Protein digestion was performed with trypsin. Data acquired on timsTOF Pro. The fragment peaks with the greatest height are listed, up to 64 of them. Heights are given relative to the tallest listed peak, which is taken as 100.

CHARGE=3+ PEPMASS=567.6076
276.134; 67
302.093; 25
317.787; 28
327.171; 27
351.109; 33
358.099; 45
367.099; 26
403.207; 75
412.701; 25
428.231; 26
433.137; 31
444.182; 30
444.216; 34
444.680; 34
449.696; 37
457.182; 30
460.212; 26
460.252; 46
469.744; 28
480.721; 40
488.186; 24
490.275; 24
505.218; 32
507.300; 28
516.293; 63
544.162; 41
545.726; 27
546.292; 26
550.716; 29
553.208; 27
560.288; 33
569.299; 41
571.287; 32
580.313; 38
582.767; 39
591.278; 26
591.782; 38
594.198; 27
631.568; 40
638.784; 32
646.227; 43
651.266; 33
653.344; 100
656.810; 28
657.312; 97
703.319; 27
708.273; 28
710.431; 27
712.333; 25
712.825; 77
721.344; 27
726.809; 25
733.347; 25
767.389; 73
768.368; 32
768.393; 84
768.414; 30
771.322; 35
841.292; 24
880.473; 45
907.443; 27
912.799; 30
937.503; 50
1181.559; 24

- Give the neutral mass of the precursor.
  1699.801 Da = 3 × (m/z − 1.00728).

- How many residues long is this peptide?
  A total of 14 residues.

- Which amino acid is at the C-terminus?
  Arginine [R].

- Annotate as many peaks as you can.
    403.207 y3
  516.293 y4
  653.344 y5
  327.171 y5++
  767.389 y6
  880.473 y7
  937.503 y8
  1181.559 y10
  591.278 y10++
  656.810 y11++
  582.767 y10-NH3++
  712.333 y12-NH3++
  302.093 DEG internal
  433.137 MDEG internal

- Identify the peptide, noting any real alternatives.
  1. IFQMDEGLNHIMPR (prob. 99%)

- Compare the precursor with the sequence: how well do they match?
  By calculation the m/z is 567.6131, which means an error of -9.7 ppm.

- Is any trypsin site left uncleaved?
  Zero.

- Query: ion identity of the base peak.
  m/z 653.344, ion y5, the last 5 residues (HIMPR), charge 1+.

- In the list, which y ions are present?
  y3, y4, y5, y6, y7, y8, y10 and y11.